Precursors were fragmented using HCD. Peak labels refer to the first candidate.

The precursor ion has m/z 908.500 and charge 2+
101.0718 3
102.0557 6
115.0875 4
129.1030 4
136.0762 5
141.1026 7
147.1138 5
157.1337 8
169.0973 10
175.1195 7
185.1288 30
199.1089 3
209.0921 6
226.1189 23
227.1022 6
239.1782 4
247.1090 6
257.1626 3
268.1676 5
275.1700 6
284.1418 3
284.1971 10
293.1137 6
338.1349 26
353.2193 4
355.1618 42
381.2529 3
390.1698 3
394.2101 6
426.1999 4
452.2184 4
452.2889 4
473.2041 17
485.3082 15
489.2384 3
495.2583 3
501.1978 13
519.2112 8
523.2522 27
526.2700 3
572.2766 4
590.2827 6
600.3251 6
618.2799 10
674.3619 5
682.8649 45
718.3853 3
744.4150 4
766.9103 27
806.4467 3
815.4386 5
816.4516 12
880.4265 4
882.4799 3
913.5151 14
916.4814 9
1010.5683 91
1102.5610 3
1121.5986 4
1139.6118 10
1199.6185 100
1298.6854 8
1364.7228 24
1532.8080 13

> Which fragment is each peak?
101.0718 imm(Q)
102.0557 imm(E)
129.1030 y1-H2O
141.1026 int. PA-CO
147.1138 y1
157.1337 a2
169.0973 int. PA
185.1288 b2
199.1089 int. EP-CO
209.0921 int. EP-H2O
226.1189 int. PQ
227.1022 int. EP
257.1626 y2-H2O
268.1676 int. VPA
275.1700 y2
284.1971 b3
355.1618 int. PQE
381.2529 b4
394.2101 int. PAPQ
426.1999 int. APQE
452.2889 b5
485.3082 y4
523.2522 int. PAPQE
526.2700 int. PPPSF
682.8649 y12²⁺
718.3853 y13²⁺
766.9103 y14²⁺
806.4467 b8
913.5151 y8
1010.5683 y9
1121.5986 y10-H2O
1139.6118 y10
1364.7228 y12
1532.8080 y14

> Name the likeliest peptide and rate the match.
  ALVPAPQEPPPSFPIQK (strong, 90%)

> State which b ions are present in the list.
b2, b3, b4, b5 and b8.

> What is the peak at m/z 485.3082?
The peak at m/z 485.3082 is y4: the last 4 residues (PIQK), charge 1+.